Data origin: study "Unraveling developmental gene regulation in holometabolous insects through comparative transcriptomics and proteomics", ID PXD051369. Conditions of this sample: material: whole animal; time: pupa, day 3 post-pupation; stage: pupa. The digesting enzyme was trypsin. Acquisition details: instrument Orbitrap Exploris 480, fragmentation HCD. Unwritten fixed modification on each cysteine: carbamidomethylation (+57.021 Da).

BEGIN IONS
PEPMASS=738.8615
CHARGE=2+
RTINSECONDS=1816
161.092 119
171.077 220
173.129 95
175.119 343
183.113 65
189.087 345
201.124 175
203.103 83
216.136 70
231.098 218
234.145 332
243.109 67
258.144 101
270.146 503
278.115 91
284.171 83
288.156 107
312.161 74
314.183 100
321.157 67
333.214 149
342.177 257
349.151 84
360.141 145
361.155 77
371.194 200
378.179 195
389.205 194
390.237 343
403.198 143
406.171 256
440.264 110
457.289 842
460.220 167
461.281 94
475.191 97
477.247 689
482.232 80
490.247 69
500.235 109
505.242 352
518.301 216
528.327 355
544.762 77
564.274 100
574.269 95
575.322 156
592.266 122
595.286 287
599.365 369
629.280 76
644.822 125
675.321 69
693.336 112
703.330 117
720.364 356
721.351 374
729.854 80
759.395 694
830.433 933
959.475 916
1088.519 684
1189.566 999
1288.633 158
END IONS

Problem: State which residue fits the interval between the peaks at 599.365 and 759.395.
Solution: The spacing comes out at 160.030. That corresponds to cysteine (C) with carbamidomethylation, residue mass 160.031.

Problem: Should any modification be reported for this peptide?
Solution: No, nothing to report.

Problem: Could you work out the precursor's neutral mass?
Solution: That works out to 1475.708 Da: (m/z − 1.00728) × 2.

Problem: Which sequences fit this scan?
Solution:
1. STVTEEACAAPGKR (99%)

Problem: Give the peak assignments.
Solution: y11 (1189.566) | y8 (830.433) | y9 (959.475) | y4 (457.289) | y7 (759.395) | y10 (1088.519) | b3-H2O (270.146) | y6 (599.365) | y5 (528.327) | b2 (189.087) | y1 (175.119) | y11++ (595.286) | b2-H2O (171.077) | internal TE (231.098) | b4-H2O (371.194) | b4 (389.205) | internal TV (201.124) | y12 (1288.633) | internal TEE (360.141) | y12++ (644.822) | a2 (161.092) | y4-NH3 (440.264) | b5-H2O (500.235) | b3 (288.156) | internal TV-CO (173.129) | internal TE-CO (203.103) | prec-H2O++ (729.854) | y10++ (544.762) | b6-H2O (629.280) | internal TV-H2O (183.113)

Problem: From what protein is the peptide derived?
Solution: Uncharacterized protein (101744608, A0A8R1WJX9), residues 46 to 59.

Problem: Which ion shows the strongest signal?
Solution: The annotation at m/z 1189.566 is y11, which stands for the last 11 residues (TEEACAAPGKR), charge 1+.

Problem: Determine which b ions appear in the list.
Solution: b2, b3 and b4.

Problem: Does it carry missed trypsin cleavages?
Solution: 1, located after K13.